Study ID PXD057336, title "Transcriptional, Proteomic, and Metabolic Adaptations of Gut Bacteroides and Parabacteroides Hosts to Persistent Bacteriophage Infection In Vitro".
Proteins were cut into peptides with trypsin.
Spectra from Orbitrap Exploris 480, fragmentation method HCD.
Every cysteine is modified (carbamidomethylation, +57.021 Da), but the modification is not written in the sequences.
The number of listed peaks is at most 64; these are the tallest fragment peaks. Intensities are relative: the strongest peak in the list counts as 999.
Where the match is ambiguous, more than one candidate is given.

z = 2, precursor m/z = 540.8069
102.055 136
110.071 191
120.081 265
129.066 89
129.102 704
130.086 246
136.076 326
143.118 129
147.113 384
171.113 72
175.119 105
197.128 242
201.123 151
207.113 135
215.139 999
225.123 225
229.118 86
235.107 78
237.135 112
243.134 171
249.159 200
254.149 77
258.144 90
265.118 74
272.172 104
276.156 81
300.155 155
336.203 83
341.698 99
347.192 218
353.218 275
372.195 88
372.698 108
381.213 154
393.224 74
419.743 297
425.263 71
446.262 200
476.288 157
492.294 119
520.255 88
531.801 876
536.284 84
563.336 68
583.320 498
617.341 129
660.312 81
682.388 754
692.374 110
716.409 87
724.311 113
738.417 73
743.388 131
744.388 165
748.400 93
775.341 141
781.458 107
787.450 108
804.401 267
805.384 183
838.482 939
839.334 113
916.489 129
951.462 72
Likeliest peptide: ELGVVHVAEK
How sure: very high, 99%
Modified residues: none; Calculated mass: 1079.5975 Da; Error: +1.6 ppm; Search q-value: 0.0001; Measured neutral mass: 1079.599 Da; Residues the ladder does not order: none
Fragment ions:
102.055 136 a1
110.071 191 immonium H
120.081 265 n/a
129.066 89 n/a
129.102 704 y1-H2O
130.086 246 y1-NH3
136.076 326 n/a
143.118 129 internal LG-CO
147.113 384 y1
171.113 72 internal LG
175.119 105 n/a
197.128 242 n/a
201.123 151 n/a
207.113 135 n/a
215.139 999 a2
225.123 225 b2-H2O
229.118 86 n/a
235.107 78 n/a
237.135 112 internal VH
243.134 171 b2
249.159 200 n/a
254.149 77 n/a
258.144 90 y2-H2O
265.118 74 n/a
272.172 104 n/a
276.156 81 y2
300.155 155 b3
336.203 83 internal VVH
341.698 99 y6++
347.192 218 y3
353.218 275 n/a
372.195 88 n/a
372.698 108 n/a
381.213 154 b4-H2O
393.224 74 internal GVVH
419.743 297 y8++
425.263 71 n/a
446.262 200 y4
476.288 157 y9++
492.294 119 n/a
520.255 88 n/a
531.801 876 precursor-H2O++
536.284 84 n/a
563.336 68 n/a
583.320 498 y5
617.341 129 b6-H2O
660.312 81 n/a
682.388 754 y6
692.374 110 n/a
716.409 87 b7-H2O
724.311 113 n/a
738.417 73 n/a
743.388 131 n/a
744.388 165 n/a
748.400 93 n/a
775.341 141 n/a
781.458 107 y7
787.450 108 b8-H2O
804.401 267 n/a
805.384 183 n/a
838.482 939 y8
839.334 113 n/a
916.489 129 b9-H2O
951.462 72 n/a